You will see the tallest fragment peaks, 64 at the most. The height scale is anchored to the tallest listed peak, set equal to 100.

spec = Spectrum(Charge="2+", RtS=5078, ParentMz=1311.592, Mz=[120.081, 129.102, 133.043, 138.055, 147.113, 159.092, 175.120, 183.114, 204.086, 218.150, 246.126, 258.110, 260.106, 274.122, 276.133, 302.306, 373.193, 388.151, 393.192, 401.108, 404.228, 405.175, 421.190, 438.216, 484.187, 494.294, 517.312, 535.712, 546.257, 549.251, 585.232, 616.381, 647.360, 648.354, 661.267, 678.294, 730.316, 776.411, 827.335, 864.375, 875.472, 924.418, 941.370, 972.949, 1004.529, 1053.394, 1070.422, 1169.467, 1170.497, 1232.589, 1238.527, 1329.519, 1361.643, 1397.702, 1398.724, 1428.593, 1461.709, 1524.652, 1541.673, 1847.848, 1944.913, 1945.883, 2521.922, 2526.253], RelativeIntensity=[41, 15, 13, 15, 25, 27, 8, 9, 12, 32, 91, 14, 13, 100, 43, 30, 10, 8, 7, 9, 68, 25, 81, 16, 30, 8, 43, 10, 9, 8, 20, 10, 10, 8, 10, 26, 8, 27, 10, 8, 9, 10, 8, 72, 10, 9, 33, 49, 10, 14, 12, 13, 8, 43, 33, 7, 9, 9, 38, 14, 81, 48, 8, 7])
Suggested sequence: C(cam)LFQEPPC(cam)ETQNNEVC(cam)VLWAK
Est. probability: 0.99
Mods: carbamidomethylation on C1, carbamidomethylation on C8 and carbamidomethylation on C16 | Molecular formula: C113H172N30O36S3 | Monoisotopic mass: 2621.1713 Da | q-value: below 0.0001 | Protein match: Prostate and testis expressed 9 (Pate9, Q3UW02) | Observed mass: 2621.169 Da
Peak labels: immonium F at 120.081, y1-H2O at 129.102, a1 at 133.043, y1 at 147.113, immonium W at 159.092, y2 at 218.150, a2 at 246.126, internal QE at 258.110, internal VC(cam) at 260.106, b2 at 274.122, internal FQ at 276.133, internal C(cam)VL at 373.193, a3 at 393.192, y3 at 404.228, internal FQE at 405.175, b3 at 421.190, internal EPPC(cam) at 484.187, y4 at 517.312, b4 at 549.251, internal PPC(cam)ET at 585.232, y5 at 616.381, b5-NH3 at 661.267, b5 at 678.294, y6 at 776.411, y7 at 875.472, y15^2 at 924.418, y16^2 at 972.949, y8 at 1004.529, y10 at 1232.589, y12 at 1461.709, y15 at 1847.848, y16 at 1944.913

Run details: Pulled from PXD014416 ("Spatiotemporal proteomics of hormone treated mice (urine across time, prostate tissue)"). Taxonomy: Mus musculus. The sample: material: prostate; treatment: untreated; time: 8 weeks. Proteins were subjected to digestion with trypsin. These are HCD spectra acquired on Q Exactive.